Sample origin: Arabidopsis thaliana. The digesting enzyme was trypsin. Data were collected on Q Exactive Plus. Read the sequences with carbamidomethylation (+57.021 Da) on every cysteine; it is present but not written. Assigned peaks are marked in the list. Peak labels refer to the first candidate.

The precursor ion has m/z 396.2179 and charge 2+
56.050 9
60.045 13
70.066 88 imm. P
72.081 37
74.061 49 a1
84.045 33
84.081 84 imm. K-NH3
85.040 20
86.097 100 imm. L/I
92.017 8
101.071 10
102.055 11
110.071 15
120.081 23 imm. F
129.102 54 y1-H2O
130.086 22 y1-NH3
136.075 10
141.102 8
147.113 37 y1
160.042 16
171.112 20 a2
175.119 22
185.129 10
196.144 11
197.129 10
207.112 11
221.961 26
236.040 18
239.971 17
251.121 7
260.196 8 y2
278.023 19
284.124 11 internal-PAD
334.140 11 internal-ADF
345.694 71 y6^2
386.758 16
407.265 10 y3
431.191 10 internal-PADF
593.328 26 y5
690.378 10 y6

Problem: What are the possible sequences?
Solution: TPADFLK (confident)

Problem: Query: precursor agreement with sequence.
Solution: The calculated m/z equals 396.2185; accordingly, the error equals -1.6 ppm.

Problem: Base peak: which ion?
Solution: The ion observed at m/z 86.097 is imm. L/I. It represents the immonium ion of leucine or isoleucine.